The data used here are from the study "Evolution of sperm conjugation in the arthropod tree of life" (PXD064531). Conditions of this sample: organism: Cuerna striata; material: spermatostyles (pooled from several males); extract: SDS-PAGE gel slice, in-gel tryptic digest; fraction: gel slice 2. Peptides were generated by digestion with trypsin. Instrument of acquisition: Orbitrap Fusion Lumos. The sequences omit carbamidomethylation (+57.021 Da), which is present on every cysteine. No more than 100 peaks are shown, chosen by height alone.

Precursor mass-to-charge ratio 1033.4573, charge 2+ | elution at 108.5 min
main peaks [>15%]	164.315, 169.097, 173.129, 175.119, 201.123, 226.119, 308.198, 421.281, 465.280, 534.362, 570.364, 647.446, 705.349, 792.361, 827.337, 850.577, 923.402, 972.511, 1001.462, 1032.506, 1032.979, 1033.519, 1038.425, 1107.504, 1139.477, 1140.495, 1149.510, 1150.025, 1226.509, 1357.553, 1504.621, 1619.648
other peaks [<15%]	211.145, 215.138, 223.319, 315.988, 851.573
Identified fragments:
- 175.119: y1 +R
- 792.361: y8
- 923.402: y9 +M
- 1038.425: y10 +D
- 1139.477: y11 +T
- 1226.509: y12 +S
- 1357.553: y13 +M
- 1504.621: y14 +F
- 1619.648: y15 +D
- 201.123: b2 +SI
- 173.129: a2
Call: SIVFDFMSTDMSGGMGVER
Est. probability: 99%
PTMs: none; Elemental formula: C87H136N22O30S3; Calculated mass: 2064.8955 Da; Error: +2.2 ppm; Share of listed intensity explained: 31%; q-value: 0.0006; Precursor neutral mass: 2064.900 Da; Residues the ladder does not order: S1-I2, V3-F4, S12-E18